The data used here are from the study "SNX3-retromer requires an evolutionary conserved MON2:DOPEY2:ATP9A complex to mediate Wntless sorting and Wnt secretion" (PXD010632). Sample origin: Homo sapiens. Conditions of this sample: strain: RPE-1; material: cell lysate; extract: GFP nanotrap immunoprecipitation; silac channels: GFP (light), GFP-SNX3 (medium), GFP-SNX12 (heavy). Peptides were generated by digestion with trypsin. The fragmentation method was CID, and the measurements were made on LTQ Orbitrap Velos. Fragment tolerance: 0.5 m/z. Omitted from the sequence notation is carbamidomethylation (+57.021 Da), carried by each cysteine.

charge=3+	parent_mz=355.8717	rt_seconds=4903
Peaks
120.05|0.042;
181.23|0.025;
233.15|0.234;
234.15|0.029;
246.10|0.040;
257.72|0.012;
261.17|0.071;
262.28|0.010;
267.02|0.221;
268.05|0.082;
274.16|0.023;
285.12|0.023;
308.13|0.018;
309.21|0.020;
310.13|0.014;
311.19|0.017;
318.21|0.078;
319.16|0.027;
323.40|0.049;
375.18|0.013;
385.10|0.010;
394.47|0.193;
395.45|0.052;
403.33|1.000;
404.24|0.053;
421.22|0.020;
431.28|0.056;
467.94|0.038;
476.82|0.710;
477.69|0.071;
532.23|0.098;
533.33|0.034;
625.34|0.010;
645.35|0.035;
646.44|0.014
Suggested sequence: LFCLTLHR(+6.02)
Certainty: almost certain
Molecular formula: C42[13C]6H78N14O11S
Monoisotopic mass: 1064.5896 Da
Mass error: +3.4 ppm
Matched intensity: 82%
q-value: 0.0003
Neutral mass: 1064.593 Da
Order not fixed by the main ion series: L6-H7
Annotated peaks: y6++ = 403.33; y7++ = 476.82; a2 = 233.15; y4++ = 267.02; y6-H2O++ = 394.47; y4 = 532.23; b2 = 261.17; y3 = 431.28; y5++ = 323.40; immonium F = 120.05; y5 = 645.35; y4 13C = 533.33; y1 = 181.23; b3 = 421.22; b5-H2O++ = 309.21; y5 13C = 646.44